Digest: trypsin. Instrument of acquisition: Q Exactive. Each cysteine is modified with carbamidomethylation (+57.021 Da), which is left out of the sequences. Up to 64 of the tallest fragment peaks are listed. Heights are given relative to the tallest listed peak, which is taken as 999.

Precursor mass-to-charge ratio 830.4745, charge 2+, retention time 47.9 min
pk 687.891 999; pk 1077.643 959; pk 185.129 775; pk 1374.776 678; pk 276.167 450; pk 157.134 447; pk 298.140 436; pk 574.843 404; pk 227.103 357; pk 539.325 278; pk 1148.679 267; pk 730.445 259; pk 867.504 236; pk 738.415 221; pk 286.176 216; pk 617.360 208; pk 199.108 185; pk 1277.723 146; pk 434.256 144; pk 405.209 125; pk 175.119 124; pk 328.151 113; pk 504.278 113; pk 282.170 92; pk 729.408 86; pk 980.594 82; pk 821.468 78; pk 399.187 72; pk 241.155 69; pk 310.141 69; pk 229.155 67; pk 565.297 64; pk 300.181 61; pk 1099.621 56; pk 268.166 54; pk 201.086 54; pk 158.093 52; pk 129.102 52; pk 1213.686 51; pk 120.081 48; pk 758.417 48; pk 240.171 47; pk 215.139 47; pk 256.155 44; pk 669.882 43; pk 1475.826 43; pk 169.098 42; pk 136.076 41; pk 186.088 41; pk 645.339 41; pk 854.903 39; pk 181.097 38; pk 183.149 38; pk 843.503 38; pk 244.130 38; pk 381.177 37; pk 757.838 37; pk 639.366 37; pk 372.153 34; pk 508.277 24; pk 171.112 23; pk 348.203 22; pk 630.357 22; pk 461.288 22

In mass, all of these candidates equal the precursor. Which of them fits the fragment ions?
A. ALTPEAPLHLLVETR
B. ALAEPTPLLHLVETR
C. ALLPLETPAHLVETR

Choice A, ALTPEAPLHLLVETR.

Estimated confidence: 99%
What each peak is: 157.134: a2, 158.093: y1-NH3, 169.098: int(AP), 171.112: int(TP-CO), 175.119: y1, 181.097: int(TP-H2O), 185.129: b2, 199.108: int(TP), 201.086: int(EA), 215.139: int(LT), 227.103: int(PE), 268.166: b3-H2O, 276.167: y2, 286.176: b3, 298.140: int(PEA), 310.141: int(TPE-H2O), 328.151: int(TPE), 348.203: int(PLH), 399.187: int(TPEA), 405.209: y3, 434.256: y7 2+, 461.288: int(PLHL), 504.278: y4, 508.277: int(PEAPL), 539.325: y9 2+, 565.297: b6-H2O, 574.843: y10 2+, 617.360: y5, 630.357: y11-H2O 2+, 639.366: y11 2+, 645.339: int(PEAPLH), 687.891: y12 2+, 729.408: y13-H2O 2+, 730.445: y6, 738.415: y13 2+, 821.468: precursor-H2O 2+, 867.504: y7, 980.594: y8, 1077.643: y9, 1148.679: y10, 1277.723: y11, 1374.776: y12, 1475.826: y13